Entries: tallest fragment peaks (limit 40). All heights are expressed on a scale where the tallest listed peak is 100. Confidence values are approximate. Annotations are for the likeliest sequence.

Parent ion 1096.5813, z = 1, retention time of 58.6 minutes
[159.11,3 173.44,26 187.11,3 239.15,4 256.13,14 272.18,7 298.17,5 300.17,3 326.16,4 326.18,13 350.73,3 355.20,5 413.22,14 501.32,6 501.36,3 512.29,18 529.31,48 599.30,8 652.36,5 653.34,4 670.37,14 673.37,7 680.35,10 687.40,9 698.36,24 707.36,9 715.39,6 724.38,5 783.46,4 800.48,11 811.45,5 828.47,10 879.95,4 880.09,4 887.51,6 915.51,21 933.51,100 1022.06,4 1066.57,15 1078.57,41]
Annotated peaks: a2 at 159.11, b2 at 187.11, b4-H2O at 355.20, a5 at 501.32, b5-NH3 at 512.29, b5 at 529.31, a6 at 687.40, b6-NH3 at 698.36, y5-NH3 at 707.36, b6 at 715.39, y5 at 724.38, a7 at 800.48, b7-NH3 at 811.45, b7 at 828.47, a8 at 887.51, b8 at 915.51, precursor-H2O at 1078.57
Top hit: VSSVRWISY - 99%
PTMs: none | Elemental formula: C51H77N13O14 | Calculated monoisotopic mass: 1095.5713 Da | Precursor error: +2.5 ppm | Protein: Serine/threonine-protein phosphatase 4 regulatory subunit 1 (PPP4R1, Q8TF05) | Species: Homo sapiens | Observed mass: 1095.574 Da

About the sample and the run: Sample source (organism): Homo sapiens. Sample preparation did not include digestion with a protease. The instrument was Orbitrap Fusion.